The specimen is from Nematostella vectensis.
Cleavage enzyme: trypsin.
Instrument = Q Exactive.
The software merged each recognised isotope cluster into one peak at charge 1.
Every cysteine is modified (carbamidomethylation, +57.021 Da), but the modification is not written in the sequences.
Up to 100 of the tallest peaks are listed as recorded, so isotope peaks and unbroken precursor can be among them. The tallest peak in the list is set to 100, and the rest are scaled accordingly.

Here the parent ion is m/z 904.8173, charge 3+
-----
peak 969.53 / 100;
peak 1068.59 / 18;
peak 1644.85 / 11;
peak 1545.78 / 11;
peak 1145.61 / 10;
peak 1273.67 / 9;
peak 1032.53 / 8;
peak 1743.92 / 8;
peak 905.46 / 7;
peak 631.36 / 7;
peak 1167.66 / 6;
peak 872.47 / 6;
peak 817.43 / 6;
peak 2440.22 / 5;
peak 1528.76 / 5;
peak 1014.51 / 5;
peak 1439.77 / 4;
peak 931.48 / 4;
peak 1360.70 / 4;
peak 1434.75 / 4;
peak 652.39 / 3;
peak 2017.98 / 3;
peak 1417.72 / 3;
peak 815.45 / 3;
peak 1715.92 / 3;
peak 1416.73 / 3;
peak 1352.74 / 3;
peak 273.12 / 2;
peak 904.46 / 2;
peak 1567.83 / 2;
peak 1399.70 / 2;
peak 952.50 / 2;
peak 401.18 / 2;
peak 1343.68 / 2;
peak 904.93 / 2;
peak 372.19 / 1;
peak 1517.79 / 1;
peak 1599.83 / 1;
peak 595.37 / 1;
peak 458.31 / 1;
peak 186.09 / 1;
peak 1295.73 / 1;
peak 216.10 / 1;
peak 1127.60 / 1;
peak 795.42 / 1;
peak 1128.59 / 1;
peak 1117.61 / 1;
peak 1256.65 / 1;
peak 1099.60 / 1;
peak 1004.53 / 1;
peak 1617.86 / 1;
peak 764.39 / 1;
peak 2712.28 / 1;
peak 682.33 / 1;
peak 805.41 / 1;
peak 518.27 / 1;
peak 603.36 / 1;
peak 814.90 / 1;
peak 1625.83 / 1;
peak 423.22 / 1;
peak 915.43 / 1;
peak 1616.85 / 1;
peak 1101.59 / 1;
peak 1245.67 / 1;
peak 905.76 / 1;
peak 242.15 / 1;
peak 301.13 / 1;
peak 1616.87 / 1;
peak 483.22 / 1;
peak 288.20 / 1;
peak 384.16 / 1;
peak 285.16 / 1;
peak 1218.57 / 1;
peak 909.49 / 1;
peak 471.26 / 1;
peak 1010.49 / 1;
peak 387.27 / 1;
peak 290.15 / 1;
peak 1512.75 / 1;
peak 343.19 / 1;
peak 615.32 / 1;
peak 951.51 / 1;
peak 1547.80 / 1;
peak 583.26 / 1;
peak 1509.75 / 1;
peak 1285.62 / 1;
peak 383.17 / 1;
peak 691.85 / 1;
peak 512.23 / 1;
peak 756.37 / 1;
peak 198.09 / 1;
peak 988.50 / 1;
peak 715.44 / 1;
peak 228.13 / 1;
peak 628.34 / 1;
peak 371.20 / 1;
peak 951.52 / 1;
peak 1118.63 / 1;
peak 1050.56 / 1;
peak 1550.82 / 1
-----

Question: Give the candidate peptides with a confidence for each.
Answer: VRDFIWNTLQSGQVVPGYGHAVLR, high, 99%

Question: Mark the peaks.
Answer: 969.53: y9; 1068.59: y10; 1644.85: b14; 1545.78: b13; 1145.61: b9; 1273.67: b10; 1032.53: b8; 1743.92: b15; 631.36: b5; 1167.66: y11; 872.47: y8; 817.43: b6; 1528.76: b13-NH3; 1014.51: b8-H2O; 1439.77: y14; 931.48: b7; 1360.70: b11; 652.39: y6; 1417.72: b12; 815.45: y7; 1715.92: a15; 1352.74: y13; 273.12: int QSG; 1567.83: y15; 1399.70: b12-H2O; 952.50: y9-NH3; 401.18: int QSGQ; 1343.68: b11-NH3; 372.19: int SGQV; 1517.79: a13; 595.37: y5; 458.31: y4; 186.09: int GQ; 1295.73: y12; 216.10: int NT; 1127.60: b9-H2O; 1128.59: b9-H2O isotope; 1117.61: a9; 1004.53: a8; 1617.86: a14 isotope; 764.39: b13-H2O^2; 518.27: b4; 603.36: a5; 1616.85: a14; 1245.67: a10; 242.15: int LQ; 301.13: int WN; 288.20: y2; 285.16: int GQV; 387.27: y3; 583.26: int PGYGHA; 512.23: int PGYGH; 198.09: int NT-H2O; 228.13: int QV; 628.34: b10-H2O^2; 371.20: b3; 1550.82: y15-NH3

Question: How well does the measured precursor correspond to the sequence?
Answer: The m/z should be 904.8171 in theory, so the error is +0.2 ppm.

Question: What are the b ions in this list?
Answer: b3, b4, b5, b6, b7, b8, b9, b10, b11, b12, b13, b14 and b15.

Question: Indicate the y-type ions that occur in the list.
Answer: y2, y3, y4, y5, y6, y7, y8, y9, y10, y11, y12, y13, y14 and y15.